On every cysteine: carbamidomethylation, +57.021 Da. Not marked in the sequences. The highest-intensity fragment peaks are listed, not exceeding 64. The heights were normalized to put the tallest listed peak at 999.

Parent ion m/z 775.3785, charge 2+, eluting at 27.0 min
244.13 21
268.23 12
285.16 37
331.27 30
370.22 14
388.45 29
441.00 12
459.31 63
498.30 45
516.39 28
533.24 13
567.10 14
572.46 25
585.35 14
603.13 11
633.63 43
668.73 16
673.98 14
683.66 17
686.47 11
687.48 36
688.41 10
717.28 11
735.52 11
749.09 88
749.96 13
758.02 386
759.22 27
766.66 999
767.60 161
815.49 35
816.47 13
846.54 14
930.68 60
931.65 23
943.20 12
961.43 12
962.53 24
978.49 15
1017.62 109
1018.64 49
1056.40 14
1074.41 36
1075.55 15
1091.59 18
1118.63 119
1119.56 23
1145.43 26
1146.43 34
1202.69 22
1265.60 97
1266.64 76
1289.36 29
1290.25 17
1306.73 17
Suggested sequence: QGVFTSDQDIAGSPK
Chance of being right: 0.99
PTMs: none
Molecular formula: C66H104N18O25
Monoisotopic mass: 1548.7420 Da
Precursor mass error: +0.3 ppm
Share of listed intensity explained: 64%
Precursor neutral mass: 1548.742 Da
Order not shown by the fragments: Q1-V3, P14-K15
Annotated peaks:
766.66,precursor-H2O^2
1118.63,y11
1017.62,y10
1265.60,y12
1266.64,y12 isotope
459.31,y5
930.68,y9
1018.64,y10 isotope
633.63,y12^2
285.16,b3
687.48,y7
815.49,y8
331.27,y3
388.45,y4
516.39,b5-NH3
572.46,y6
1119.56,y11 isotope
931.65,y9 isotope
1202.69,b12-NH3
244.13,y2
1091.59,b10
978.49,b9
816.47,y8 isotope
268.23,b3-NH3
688.41,y7 isotope

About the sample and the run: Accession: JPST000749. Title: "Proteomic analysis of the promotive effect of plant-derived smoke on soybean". The study uses proteomics to examine how plant-derived smoke promotes the growth of soybean. The sample: organism: Glycine max (soybean). The protein sample was treated with trypsin for digestion. Which instrument? LTQ Orbitrap. Fragments were measured at unit resolution, so match them within 0.5 m/z.